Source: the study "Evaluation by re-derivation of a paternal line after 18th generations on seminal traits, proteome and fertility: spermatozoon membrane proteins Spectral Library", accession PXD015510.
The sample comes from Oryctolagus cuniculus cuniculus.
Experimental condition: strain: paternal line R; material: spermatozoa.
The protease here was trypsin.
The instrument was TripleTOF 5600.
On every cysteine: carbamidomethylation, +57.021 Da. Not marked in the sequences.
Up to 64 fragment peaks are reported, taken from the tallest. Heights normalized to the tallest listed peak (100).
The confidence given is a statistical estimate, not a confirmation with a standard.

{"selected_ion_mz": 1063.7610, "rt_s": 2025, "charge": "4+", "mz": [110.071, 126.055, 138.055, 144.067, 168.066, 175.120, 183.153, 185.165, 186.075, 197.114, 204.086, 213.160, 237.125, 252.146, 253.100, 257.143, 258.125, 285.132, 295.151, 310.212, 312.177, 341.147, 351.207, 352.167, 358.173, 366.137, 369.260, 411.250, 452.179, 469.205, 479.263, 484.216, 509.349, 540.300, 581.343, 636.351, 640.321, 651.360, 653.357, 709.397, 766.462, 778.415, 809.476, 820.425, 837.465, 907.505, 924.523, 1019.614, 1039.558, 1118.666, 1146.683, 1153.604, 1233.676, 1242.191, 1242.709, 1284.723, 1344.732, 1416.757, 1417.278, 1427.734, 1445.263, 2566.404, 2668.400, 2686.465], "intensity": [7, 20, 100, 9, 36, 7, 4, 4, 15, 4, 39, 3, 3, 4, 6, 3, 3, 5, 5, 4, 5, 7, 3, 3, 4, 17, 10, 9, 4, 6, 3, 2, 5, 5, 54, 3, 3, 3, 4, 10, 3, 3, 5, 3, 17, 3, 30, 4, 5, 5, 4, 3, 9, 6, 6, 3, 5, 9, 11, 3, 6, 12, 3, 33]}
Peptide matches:
- VLRPDQQPIVLAN[+1768.6395]DSAILEVHR [fairly high]
Elemental formula: C177H295N37O82
Bond coverage: 14 of 21
Protein match: Sperm acrosome associated 1 (SPACA1, G1T4H1)
Location: 158-179
Taxon: Oryctolagus cuniculus
Order taken from the database: V1-L2, P4-D5, P8-V10, L11-A12, S15-A16
Fragment ions: {"y1": 175.120, "y2": 312.177, "y3": 411.250, "y4": 540.300, "y6": 766.462, "y8": 924.523, "y9": 1039.558, "y10": 1153.604, "b2": 213.160, "b3": 369.260, "b5": 581.343, "b6": 709.397, "b7": 837.465, "b10": 1146.683, "y2-NH3": 295.151, "y5-NH3": 636.351, "y8-NH3": 907.505, "b7-NH3": 820.425, "b11-NH3": 1242.709, "a2": 185.165, "a10": 1118.666, "HexNAc fragment": 138.055, "HexNAc fragment": 144.067, "HexNAc-2H2O": 168.066, "HexNAc-H2O": 186.075, "HexNAc": 204.086, "HexHexNAc": 366.137, "Y0++": 1242.191, "Y1+Fuc++": 1416.757, "Y2++": 1445.263, "Y1": 2686.465, "PIV internal": 310.212, "PDQ internal": 341.147, "PDQQ internal": 469.205, "LEVH internal": 479.263, "Imm-H": 110.071}